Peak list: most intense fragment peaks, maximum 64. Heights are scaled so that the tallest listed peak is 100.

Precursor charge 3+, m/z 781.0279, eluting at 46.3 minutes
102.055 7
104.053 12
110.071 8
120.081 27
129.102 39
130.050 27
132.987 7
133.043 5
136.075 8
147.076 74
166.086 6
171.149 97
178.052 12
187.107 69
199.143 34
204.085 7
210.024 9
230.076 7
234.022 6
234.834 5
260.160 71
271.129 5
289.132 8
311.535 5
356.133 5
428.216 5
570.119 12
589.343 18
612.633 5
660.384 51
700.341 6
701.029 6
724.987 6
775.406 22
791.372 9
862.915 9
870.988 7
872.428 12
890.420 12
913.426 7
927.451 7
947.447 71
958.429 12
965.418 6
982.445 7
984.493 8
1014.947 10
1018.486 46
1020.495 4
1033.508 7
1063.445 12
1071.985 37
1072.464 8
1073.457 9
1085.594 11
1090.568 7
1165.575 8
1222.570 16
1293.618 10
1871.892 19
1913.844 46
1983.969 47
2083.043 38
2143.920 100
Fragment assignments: 166.09: y1 | 589.34: y5 | 660.38: y6 | 775.41: y7 | 890.42: y8 | 947.45: y9 | 1018.49: y10 | 1165.58: y11 | 1222.57: y12 | 1293.62: y13 | 791.37: y15^2 | 1913.84: y19 | 1071.99: y21^2 | 199.14: b2 | 428.22: b4 | 872.43: y8-H2O | 1063.45: y21-NH3^2 | 171.15: a2 | 230.08: DN internal | 289.13: C[+57.0215]K internal | 104.05: immonium M | 120.08: immonium F | 133.04: immonium C(cam)
ID: VVDNGSGMC[+57.0215]KAGFAGDDAPRAVF - 0.99
PTMs: carbamidomethylation on C9 | Intensity explained: 44% | Bonds covered: 13 of 22 | Protein match: Actin, cytoplasmic 1 (ACTB, P60709) | Order not fixed by the main ion series: D3-N4, G5-M8, C9-K10, P19-V22

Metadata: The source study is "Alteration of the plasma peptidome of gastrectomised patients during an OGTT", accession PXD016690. Sample source (organism): Homo sapiens. Plasma (50 µL) precipitated with 80% acetonitrile (with bovine insulin internal standard), supernatant dried under nitrogen, Oasis HLB PRiME SPE cleanup, reconstituted in 0.1% formic acid; LC-MS on Q Exactive Plus. Experimental condition: material: blood plasma; extract: acetonitrile precipitation and HLB solid-phase extraction (peptides). Prep note: protease digestion skipped.